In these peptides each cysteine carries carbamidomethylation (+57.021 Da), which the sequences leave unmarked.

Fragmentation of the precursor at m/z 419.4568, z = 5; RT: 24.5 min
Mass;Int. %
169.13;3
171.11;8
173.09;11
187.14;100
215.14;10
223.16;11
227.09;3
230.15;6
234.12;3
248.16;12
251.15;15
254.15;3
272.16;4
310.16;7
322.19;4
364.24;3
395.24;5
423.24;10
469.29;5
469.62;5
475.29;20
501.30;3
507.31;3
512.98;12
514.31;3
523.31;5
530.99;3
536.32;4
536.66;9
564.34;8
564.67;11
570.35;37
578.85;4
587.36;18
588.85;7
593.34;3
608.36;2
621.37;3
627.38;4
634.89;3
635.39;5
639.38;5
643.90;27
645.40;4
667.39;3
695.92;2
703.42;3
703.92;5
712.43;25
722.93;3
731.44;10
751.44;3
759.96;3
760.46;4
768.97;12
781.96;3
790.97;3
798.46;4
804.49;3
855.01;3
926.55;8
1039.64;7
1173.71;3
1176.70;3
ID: TLGITALHIKLRATGGNKTK, almost certain, 99%
Mods: none
Molecular formula: C92H165N29O26
Precursor error: -0.2 ppm
Intensity explained: 74%
Cleavages seen: 10 of 19
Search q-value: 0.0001
From protein: Small ribosomal subunit protein uS11A (RpS14a, C0HKA0)
Species: Drosophila melanogaster
Order not shown by the fragments: T1-L2, L11-K18, T19-K20
Matched peaks: internal LG at 171.11 | internal TA at 173.09 | a2 at 187.14 | b2 at 215.14 | internal LH-CO at 223.16 | y2-H2O at 230.15 | y2 at 248.16 | internal LH at 251.15 | b3-H2O at 254.15 | b3 at 272.16 | internal ALH at 322.19 | internal LHI at 364.24 | internal TALH at 423.24 | y13+++ at 475.29 | y14+++ at 512.98 | y10-H2O++ at 514.31 | y10++ at 523.31 | y15+++ at 536.66 | y16+++ at 570.35 | y11-NH3++ at 578.85 | y11++ at 587.36 | y12-H2O++ at 634.89 | y12-NH3++ at 635.39 | y12++ at 643.90 | y13-H2O++ at 703.42 | y13-NH3++ at 703.92 | y13++ at 712.43 | y14-H2O++ at 759.96 | y14-NH3++ at 760.46 | y14++ at 768.97 | y15++ at 804.49 | y16++ at 855.01 | y11 at 1173.71

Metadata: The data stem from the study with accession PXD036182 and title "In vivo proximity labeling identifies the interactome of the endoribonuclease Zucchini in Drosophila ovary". The specimen is from Drosophila melanogaster. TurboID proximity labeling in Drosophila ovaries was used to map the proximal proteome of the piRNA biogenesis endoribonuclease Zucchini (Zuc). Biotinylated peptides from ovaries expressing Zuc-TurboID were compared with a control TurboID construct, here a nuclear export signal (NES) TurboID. The sample: material: ovary; genotype: transgenic Zucchini-TurboID; treatment: bait: Zucchini-TurboID; extract: streptavidin-enriched biotinylated peptides. Proteins were cut into peptides with trypsin. Measured on Orbitrap Eclipse (HCD).